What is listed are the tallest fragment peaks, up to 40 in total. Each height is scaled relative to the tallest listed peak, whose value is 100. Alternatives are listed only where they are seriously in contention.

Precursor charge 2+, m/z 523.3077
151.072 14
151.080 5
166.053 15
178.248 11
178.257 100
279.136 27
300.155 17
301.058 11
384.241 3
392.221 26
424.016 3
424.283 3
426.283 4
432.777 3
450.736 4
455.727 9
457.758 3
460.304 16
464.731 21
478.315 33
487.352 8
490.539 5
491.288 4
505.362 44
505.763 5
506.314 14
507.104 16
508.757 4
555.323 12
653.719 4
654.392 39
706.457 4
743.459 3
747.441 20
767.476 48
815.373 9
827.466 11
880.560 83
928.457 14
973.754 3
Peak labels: 166.053 y1 +M[Oxidation], 279.136 y2 +L, 392.221 y3 +L, 491.288 y4 +V, 426.283 b4, 555.323 b5 +E, 654.392 b6 +V, 767.476 b7 +L, 384.241 b7²⁺, 880.560 b8 +L
Sequence: GRIVEVLLM[Oxidation]
Conf.: 99%
Could also be: n/a
Modified residues: oxidation on M9 | Calculated monoisotopic mass: 1044.6002 Da | Precursor error: +0.7 ppm | Intensity explained: 39% | Backbone bonds with an ion: 5 of 8 | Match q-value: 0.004 | Observed mass: 1044.601 Da | Residues the ladder does not order: G1-V4

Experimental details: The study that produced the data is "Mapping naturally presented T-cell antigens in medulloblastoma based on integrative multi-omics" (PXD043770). The analysed material came from Homo sapiens. Experimental condition: material: brain tumor tissue; clinical group: medulloblastoma; extract: HLA class I immunoprecipitation (W6/32). Undigested sample; no protease applied. These are CID spectra acquired on Orbitrap Fusion Lumos.